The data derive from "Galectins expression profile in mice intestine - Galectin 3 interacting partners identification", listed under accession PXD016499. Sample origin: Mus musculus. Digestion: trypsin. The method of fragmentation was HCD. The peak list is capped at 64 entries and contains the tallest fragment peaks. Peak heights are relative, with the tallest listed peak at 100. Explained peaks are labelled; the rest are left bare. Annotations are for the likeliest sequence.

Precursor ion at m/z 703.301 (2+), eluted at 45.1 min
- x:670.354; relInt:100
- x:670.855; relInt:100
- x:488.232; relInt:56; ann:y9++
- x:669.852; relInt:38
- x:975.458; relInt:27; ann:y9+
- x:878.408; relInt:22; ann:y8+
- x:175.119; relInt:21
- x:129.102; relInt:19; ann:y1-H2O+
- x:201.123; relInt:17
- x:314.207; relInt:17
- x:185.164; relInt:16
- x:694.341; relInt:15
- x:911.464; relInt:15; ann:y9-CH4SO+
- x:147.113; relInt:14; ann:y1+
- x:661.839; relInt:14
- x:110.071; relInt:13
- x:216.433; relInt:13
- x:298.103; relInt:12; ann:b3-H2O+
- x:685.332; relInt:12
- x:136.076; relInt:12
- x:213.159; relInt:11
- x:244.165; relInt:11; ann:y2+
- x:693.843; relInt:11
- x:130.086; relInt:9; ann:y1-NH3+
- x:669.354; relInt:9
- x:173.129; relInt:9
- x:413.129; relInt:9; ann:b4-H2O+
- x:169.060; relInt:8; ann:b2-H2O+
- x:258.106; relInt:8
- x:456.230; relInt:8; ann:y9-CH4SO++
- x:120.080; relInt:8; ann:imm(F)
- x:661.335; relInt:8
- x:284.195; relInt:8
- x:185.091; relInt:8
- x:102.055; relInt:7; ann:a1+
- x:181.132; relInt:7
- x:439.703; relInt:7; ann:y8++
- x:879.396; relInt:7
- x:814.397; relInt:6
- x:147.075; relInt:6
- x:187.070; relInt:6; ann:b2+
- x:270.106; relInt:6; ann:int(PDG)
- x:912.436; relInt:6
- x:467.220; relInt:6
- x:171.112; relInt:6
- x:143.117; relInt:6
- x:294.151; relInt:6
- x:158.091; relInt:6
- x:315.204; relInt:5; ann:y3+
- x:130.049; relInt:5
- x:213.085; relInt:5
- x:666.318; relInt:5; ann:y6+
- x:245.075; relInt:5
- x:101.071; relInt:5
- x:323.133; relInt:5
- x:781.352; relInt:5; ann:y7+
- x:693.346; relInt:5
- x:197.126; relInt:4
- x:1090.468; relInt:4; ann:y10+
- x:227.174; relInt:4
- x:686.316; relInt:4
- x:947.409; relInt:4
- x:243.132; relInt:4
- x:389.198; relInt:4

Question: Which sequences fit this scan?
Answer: EGEDPPDGFM[+15.9949]APK
Estimated confidence: 0.99

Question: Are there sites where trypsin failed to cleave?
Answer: The peptide contains none.